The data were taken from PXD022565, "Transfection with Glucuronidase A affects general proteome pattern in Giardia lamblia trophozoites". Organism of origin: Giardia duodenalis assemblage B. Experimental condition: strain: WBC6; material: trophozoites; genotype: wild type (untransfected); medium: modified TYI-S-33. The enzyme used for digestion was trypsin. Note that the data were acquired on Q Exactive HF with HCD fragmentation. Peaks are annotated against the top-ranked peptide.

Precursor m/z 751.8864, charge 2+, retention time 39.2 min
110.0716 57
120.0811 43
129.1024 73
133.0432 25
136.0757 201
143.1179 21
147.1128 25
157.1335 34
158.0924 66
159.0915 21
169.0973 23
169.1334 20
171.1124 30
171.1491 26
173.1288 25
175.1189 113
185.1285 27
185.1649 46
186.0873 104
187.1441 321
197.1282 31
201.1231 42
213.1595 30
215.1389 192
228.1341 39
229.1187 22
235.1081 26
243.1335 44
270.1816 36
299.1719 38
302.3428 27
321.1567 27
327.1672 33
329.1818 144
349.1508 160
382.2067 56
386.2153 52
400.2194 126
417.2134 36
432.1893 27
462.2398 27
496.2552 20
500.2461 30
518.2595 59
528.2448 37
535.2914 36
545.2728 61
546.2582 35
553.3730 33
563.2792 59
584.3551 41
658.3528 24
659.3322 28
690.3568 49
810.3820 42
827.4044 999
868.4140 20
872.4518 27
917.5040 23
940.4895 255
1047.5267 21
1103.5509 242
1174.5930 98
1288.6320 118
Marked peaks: imm. Y at 136.0757; y1-NH3+ at 158.0924; int. PA at 169.0973; y1+ at 175.1189; int. NA at 186.0873; a2+ at 187.1441; b2-H2O+ at 197.1282; b2+ at 215.1389; int. LN at 228.1341; int. AY at 235.1081; int. LNA at 299.1719; y2-NH3+ at 321.1567; b3+ at 329.1818; int. NAY at 349.1508; b4-H2O+ at 382.2067; b4+ at 400.2194; y4+ at 496.2552; a5+ at 535.2914; b5-H2O+ at 545.2728; b5-NH3+ at 546.2582; b5+ at 563.2792; b6-H2O+ at 658.3528; y7-NH3+ at 810.3820; y7+ at 827.4044; y8+ at 940.4895; y9+ at 1103.5509; y10+ at 1174.5930; y11+ at 1288.6320
Hits:
* TLNAYIPAYSAYR (confidence 0.99)
Mods: none
Elemental formula: C70H103N17O20
Calculated mass: 1501.7565 Da
Precursor error: +1.1 ppm
Bonds covered: 7 of 12
Species: Giardia duodenalis
Order not shown by the fragments: T1-L2, P7-Y9, S10-Y12